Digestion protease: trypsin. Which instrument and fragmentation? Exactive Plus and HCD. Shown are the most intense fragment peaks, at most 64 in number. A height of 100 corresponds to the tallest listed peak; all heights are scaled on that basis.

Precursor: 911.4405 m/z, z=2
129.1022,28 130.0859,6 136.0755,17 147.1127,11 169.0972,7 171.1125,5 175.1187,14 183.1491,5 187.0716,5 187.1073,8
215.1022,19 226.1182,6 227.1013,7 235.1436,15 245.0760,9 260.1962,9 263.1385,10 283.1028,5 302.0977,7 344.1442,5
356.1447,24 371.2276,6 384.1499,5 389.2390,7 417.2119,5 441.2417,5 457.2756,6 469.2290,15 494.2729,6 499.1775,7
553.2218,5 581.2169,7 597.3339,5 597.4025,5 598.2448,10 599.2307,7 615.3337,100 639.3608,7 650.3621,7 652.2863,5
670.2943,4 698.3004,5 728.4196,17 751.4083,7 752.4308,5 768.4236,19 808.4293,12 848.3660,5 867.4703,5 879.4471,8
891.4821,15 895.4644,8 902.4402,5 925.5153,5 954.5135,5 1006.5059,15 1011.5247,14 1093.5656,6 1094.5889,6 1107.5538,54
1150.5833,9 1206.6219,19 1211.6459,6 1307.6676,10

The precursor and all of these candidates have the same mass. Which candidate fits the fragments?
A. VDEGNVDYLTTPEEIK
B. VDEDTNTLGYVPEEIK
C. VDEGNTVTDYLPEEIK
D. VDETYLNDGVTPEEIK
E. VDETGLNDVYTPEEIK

Answer: C (VDEGNTVTDYLPEEIK).

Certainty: very strong
Peak annotations:
| m/z | ion |
|---|---|
| 129.10 | y1-H2O+ |
| 130.09 | y1-NH3+ |
| 136.08 | Imm-Y |
| 147.11 | y1+ |
| 187.07 | EG internal |
| 187.11 | a2+ |
| 215.10 | b2+ |
| 227.10 | PE internal |
| 245.08 | DE internal |
| 260.20 | y2+ |
| 302.10 | DEG internal |
| 344.14 | b3+ |
| 356.14 | PEE internal |
| 371.23 | y3-H2O+ |
| 389.24 | y3+ |
| 469.23 | LPEE internal |
| 598.24 | b6-H2O+ |
| 599.23 | b6-NH3+ |
| 615.33 | y5+ |
| 698.30 | b7-NH3+ |
| 728.42 | y6+ |
| 891.48 | y7+ |
| 902.44 | p-H2O++ |
| 1006.51 | y8+ |
| 1107.55 | y9+ |
| 1206.62 | y10+ |
| 1307.67 | y11+ |